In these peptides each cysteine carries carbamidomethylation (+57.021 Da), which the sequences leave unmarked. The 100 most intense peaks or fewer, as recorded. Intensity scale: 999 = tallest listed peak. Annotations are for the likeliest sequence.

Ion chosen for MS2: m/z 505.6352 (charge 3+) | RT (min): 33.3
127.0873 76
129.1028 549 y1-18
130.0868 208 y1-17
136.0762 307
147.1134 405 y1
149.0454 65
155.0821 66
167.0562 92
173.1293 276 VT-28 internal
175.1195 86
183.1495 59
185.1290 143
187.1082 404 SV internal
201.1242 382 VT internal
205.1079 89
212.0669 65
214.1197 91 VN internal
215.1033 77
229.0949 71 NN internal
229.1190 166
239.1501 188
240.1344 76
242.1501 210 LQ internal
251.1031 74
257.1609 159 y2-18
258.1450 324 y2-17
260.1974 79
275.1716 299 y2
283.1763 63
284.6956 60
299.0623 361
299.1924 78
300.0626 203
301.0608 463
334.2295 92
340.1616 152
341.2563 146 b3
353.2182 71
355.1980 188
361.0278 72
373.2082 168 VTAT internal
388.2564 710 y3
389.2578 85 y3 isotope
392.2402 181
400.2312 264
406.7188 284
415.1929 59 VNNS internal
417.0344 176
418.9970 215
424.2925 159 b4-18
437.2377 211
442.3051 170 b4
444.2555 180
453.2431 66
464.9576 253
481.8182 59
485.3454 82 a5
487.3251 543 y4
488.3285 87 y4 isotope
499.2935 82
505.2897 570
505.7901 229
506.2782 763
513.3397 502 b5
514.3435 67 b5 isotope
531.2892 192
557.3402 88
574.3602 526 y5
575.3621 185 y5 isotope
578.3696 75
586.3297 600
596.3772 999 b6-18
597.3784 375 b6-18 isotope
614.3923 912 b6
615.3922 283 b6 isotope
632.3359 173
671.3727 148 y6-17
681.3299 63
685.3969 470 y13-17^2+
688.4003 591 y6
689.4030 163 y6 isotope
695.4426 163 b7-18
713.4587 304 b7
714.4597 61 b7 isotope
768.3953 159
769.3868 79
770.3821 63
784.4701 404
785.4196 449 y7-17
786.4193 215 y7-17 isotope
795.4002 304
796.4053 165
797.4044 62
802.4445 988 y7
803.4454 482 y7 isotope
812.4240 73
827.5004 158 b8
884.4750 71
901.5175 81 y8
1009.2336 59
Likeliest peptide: KIVTATVNNSVLQK
How sure: 0.99
Modifications: none; Calculated mass: 1513.8828 Da; Intensity explained: 59%; From protein: Angiopoietin-2 (ANGPT2, O15123); Residues: 233-246; Species: Homo sapiens; Measured neutral mass: 1513.884 Da; Order not fixed by the main ion series: K1-V3

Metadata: The specimen is from Homo sapiens. Enzyme used for proteolysis: trypsin. Fragmentation by HCD.